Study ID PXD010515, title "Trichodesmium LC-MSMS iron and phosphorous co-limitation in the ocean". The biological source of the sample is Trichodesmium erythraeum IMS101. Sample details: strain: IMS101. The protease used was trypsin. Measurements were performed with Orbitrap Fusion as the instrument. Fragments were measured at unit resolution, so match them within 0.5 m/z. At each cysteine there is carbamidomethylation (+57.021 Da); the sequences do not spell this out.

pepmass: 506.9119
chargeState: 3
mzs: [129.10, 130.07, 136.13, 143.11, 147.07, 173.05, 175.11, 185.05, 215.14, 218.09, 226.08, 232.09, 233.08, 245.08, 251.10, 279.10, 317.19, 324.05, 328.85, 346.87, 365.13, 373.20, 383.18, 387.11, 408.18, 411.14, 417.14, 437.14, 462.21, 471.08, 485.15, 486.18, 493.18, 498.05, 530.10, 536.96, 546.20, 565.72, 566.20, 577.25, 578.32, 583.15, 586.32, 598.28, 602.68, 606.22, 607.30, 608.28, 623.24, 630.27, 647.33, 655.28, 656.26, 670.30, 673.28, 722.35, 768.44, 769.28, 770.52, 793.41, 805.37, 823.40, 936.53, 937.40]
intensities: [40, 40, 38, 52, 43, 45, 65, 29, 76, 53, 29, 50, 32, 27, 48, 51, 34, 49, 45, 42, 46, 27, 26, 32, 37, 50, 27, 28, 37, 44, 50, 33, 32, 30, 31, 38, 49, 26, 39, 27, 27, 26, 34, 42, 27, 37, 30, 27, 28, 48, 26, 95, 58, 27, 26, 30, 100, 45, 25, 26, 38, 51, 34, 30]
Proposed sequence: DGSWHITDELFAK, confident
Modifications: none; Molecular formula: C69H99N17O22; Intensity explained: 20%; Bonds covered: 9 of 12; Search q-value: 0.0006; Source protein: Uncharacterized protein (Tery_3614, Q10YI8); Residues: 497-509; Protein's organism: Trichodesmium erythraeum; Precursor neutral mass: 1517.714 Da; Order not shown by the fragments: D1-G2, W4-H5, E9-L10
Explained peaks: 129.10 [y1-H2O], 147.07 [y1], 173.05 [b2], 218.09 [y2], 232.09 [a3], 365.13 [y3], 583.15 [b5], 607.30 [y5], 630.27 [y10++], 722.35 [y6], 823.40 [y7], 936.53 [y8]